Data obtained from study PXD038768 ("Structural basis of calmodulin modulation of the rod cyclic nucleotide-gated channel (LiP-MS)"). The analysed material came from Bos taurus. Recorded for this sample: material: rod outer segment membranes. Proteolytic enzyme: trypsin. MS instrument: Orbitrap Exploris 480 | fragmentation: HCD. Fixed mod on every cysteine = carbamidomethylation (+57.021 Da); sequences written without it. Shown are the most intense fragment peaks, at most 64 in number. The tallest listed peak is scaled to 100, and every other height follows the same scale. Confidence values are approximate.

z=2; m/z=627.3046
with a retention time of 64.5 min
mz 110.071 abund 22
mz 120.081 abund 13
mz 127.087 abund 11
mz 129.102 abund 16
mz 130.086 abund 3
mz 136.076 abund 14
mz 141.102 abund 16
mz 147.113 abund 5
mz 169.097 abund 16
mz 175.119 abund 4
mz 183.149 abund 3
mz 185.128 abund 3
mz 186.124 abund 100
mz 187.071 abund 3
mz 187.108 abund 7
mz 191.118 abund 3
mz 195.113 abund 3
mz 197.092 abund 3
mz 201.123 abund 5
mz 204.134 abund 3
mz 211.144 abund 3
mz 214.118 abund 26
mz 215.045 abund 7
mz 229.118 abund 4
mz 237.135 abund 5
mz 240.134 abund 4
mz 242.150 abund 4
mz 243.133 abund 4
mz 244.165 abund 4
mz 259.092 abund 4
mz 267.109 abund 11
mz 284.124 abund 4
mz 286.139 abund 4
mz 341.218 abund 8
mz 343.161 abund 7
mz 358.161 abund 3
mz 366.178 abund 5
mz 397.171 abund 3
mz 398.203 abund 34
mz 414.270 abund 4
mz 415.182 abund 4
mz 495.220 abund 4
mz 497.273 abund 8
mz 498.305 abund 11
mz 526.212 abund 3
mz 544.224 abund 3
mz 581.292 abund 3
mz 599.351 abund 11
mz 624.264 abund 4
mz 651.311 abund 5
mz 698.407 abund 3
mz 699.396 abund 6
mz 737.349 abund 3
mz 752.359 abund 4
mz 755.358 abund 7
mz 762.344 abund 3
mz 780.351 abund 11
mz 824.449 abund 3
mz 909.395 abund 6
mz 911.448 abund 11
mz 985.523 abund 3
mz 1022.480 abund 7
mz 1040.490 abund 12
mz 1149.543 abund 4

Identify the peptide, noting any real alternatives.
{"NVEGVEEVHEL": "almost certain, 99%"}

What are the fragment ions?
186.124 (a2) | 398.203 (y3) | 214.118 (b2) | 110.071 (Imm-H) | 1040.490 (y9) | 267.109 (int. HE) | 911.448 (y8) | 497.273 (y4) | 343.161 (b3) | 755.358 (y6) | 1022.480 (y9-18) | 366.178 (int. EVH) | 237.135 (int. VH) | 201.123 (int. VE-28) | 415.182 (int. EGVE) | 243.133 (y2-18) | 229.118 (int. VE) | 286.139 (int. VEG) | 259.092 (int. EE) | 495.220 (int. EEVH) | 197.092 (b2-17) | 737.349 (y6-18) | 187.071 (int. EG) | 358.161 (int. VEE)